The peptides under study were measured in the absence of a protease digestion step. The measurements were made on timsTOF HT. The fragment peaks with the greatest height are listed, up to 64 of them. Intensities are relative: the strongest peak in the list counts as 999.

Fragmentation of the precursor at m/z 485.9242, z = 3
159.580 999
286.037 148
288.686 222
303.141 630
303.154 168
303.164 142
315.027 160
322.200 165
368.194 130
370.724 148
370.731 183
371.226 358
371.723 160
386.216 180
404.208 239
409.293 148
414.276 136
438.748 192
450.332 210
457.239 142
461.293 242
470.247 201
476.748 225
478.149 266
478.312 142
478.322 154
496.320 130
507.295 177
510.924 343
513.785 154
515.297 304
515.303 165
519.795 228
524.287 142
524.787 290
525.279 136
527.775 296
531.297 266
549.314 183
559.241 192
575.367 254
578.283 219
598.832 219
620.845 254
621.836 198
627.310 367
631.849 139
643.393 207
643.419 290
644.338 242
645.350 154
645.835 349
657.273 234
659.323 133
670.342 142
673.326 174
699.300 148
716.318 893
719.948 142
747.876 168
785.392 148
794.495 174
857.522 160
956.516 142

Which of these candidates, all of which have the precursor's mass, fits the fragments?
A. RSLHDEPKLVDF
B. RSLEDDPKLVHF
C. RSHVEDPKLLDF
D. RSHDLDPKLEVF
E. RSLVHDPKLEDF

RSLEDDPKLVHF, choice B. The number of matched b and y ions is 1 for A, 8 for B, 1 for C, 1 for D and 1 for E.

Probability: 0.99
Ion assignments:
- b6, 716.32
- y2, 303.14
- b11^2+, 645.84
- y4, 515.30
- b9^2+, 527.78
- int. PKLVH, 575.37
- y8-H2O^2+, 476.75
- y5, 643.39
- y5^2+, 322.20
- y6^2+, 370.72
- b6-NH3, 699.30
- int. KLVH, 478.31